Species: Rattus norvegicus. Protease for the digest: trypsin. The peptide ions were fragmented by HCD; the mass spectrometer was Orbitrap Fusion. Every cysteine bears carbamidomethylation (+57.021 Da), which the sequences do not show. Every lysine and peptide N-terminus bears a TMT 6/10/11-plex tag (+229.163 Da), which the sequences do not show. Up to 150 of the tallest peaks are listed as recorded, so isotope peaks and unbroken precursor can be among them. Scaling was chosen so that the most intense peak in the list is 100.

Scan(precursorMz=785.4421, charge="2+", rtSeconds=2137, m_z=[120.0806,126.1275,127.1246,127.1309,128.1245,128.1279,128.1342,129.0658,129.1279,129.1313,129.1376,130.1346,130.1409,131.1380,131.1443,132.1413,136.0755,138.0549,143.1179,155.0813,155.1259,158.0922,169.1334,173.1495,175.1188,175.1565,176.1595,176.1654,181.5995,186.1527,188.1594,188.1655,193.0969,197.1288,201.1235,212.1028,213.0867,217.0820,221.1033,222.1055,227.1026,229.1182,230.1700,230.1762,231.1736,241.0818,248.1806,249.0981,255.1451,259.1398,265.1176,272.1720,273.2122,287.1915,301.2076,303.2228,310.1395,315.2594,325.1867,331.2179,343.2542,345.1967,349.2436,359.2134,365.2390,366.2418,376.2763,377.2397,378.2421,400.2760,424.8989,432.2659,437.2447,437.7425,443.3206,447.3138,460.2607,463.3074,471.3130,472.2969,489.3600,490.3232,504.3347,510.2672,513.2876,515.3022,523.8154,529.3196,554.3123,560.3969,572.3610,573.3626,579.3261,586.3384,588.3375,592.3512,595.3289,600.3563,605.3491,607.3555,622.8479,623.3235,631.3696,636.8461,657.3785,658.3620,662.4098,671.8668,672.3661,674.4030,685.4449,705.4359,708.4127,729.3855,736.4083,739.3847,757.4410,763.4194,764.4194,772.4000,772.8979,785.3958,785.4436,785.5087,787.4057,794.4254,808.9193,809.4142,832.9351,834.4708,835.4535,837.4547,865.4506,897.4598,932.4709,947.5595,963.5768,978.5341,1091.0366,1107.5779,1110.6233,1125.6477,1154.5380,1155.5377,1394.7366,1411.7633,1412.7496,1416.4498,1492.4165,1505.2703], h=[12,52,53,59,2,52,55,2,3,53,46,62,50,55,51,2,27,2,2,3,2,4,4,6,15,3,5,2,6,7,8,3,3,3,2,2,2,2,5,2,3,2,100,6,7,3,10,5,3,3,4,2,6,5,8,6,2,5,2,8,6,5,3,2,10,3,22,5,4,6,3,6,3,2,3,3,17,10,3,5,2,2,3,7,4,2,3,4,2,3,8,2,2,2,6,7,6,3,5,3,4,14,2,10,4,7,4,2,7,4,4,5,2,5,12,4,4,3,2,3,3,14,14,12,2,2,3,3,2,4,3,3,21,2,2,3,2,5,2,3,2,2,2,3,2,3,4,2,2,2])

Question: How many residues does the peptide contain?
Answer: Its length is 9 residues.

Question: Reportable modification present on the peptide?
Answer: Nope.

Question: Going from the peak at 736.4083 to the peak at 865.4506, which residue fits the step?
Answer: The distance between the peaks is 129.0423, which fits the residue mass of glutamate (E), 129.0426.

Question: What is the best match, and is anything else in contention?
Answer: TEYLEIESK [confident]

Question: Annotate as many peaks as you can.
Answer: {"376.2763": "y1", "463.3074": "y2", "592.3512": "y3", "705.4359": "y4", "834.4708": "y5", "947.5595": "y6", "1110.6233": "y7", "331.2179": "b1", "460.2607": "b2", "623.3235": "b3", "736.4083": "b4", "865.4506": "b5", "978.5341": "b6", "1107.5779": "b7", "303.2228": "a1", "432.2659": "a2", "595.3289": "a3", "708.4127": "a4", "837.4547": "a5", "785.4436": "precursor++", "136.0755": "imm(Y)", "230.1700": "cleaved tag", "126.1275": "reporter", "127.1246": "reporter", "127.1309": "reporter", "128.1245": "reporter", "128.1279": "reporter", "128.1342": "reporter", "129.1279": "reporter", "129.1313": "reporter", "129.1376": "reporter", "130.1346": "reporter", "130.1409": "reporter", "131.1380": "reporter", "131.1443": "reporter", "132.1413": "reporter isotope", "231.1736": "cleaved tag isotope"}

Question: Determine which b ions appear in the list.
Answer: b1, b2, b3, b4, b5, b6 and b7.

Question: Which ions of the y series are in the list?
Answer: y1, y2, y3, y4, y5, y6 and y7.

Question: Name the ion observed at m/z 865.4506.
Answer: The signal at m/z 865.4506 corresponds to b5, namely the first 5 residues (TEYLE), charge 1+.

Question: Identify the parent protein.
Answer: Adhesion G protein-coupled receptor E2 (Adgre1, Q5Y4N8), residues 481 to 489 (shared; other genes: 1).